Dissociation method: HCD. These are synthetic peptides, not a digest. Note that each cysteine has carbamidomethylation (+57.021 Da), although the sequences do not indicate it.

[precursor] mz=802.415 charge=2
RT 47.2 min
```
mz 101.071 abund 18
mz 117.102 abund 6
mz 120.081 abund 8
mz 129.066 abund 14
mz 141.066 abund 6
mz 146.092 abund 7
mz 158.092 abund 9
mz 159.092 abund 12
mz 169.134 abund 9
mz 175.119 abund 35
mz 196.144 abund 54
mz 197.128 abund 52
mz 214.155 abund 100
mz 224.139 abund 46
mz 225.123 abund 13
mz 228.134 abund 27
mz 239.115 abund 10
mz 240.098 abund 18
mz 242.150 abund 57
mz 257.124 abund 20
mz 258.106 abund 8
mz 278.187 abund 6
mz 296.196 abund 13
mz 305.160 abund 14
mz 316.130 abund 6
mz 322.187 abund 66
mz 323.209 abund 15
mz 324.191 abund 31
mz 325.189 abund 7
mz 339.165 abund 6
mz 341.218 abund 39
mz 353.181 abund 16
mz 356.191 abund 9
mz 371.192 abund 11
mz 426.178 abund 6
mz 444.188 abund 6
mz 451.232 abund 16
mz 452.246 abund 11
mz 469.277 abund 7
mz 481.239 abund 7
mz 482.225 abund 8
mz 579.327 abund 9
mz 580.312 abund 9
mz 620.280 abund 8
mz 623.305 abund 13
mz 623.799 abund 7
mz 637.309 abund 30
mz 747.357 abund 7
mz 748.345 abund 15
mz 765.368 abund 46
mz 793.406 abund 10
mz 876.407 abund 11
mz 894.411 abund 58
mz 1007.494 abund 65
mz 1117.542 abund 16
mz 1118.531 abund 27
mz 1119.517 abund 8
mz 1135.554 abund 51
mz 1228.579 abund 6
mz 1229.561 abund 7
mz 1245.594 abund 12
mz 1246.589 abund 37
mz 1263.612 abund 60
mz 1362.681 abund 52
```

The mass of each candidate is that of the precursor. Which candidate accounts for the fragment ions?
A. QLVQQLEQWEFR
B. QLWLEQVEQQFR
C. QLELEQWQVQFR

A, peptide QLVQQLEQWEFR. Number of matched b and y ions: 13 for A, 4 for B and 5 for C.

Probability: 0.99
Assigned peaks:
mz,ion
175.119,y1
322.187,y2
451.232,y3
637.309,y4
765.368,y5
894.411,y6
1007.494,y7
1135.554,y8
1263.612,y9
1362.681,y10
242.150,b2
341.218,b3
469.277,b4
158.092,y1-NH3
305.160,y2-NH3
620.280,y4-NH3
747.357,y5-H2O
748.345,y5-NH3
876.407,y6-H2O
1117.542,y8-H2O
1118.531,y8-NH3
1245.594,y9-H2O
1246.589,y9-NH3
623.305,y9-H2O^2
623.799,y9-NH3^2
224.139,b2-H2O
225.123,b2-NH3
323.209,b3-H2O
324.191,b3-NH3
452.246,b4-NH3
579.327,b5-H2O
580.312,b5-NH3
101.071,a1
214.155,a2
793.406,prec-H2O^2
228.134,internal VQ
240.098,internal EQ-H2O
257.124,internal QQ
258.106,internal EQ
316.130,internal WE
353.181,internal QLE-H2O
356.191,internal VQQ
371.192,internal QLE
426.178,internal EQW-H2O
444.188,internal EQW
120.081,immonium F
159.092,immonium W